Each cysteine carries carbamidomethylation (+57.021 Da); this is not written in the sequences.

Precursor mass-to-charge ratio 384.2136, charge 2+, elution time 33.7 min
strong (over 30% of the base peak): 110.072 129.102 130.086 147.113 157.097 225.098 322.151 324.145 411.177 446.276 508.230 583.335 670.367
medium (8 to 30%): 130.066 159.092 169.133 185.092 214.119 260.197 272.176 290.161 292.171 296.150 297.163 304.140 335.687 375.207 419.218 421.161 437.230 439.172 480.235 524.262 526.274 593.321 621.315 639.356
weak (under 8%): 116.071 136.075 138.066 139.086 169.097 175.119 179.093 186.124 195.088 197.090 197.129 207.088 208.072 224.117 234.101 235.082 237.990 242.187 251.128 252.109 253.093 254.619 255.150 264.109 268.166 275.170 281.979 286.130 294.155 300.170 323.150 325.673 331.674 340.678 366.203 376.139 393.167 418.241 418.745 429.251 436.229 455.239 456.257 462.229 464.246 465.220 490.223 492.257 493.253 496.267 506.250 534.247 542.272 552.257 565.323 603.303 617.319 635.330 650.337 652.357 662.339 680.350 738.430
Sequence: PSHWLK - 98%
Mods: none | Calculated monoisotopic mass: 766.4126 Da | Intensity explained: 75% | Source protein: Protein polybromo-1 (PBRM1, Q86U86) | Residues: 1649-1654 | Observed mass: 766.413 Da
Fragment annotation: 147.113 (y_1), 260.197 (y_2), 446.276 (y_3), 583.335 (y_4), 292.171 (y_4 2+), 670.367 (y_5), 335.687 (y_5 2+), 185.092 (b_2), 322.151 (b_3), 508.230 (b_4), 254.619 (b_4 2+), 621.315 (b_5), 129.102 (y_1-H2O), 130.086 (y_1-NH3), 242.187 (y_2-H2O), 429.251 (y_3-NH3), 565.323 (y_4-H2O), 652.357 (y_5-H2O), 304.140 (b_3-H2O), 490.223 (b_4-H2O), 603.303 (b_5-H2O), 157.097 (a_2), 294.155 (a_3), 480.235 (a_4), 593.321 (a_5), 375.207 (parent-H2O 2+), 207.088 (int. SH-H2O), 225.098 (int. SH), 272.176 (int. WL-CO), 296.150 (int. HW-CO), 300.170 (int. WL), 324.145 (int. HW), 393.167 (int. SHW-H2O), 411.177 (int. SHW), 437.230 (int. HWL), 524.262 (int. SHWL), 110.072 (immonium H), 159.092 (immonium W)

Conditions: Organism(s): Homo sapiens. The spectra were recorded with HCD fragmentation.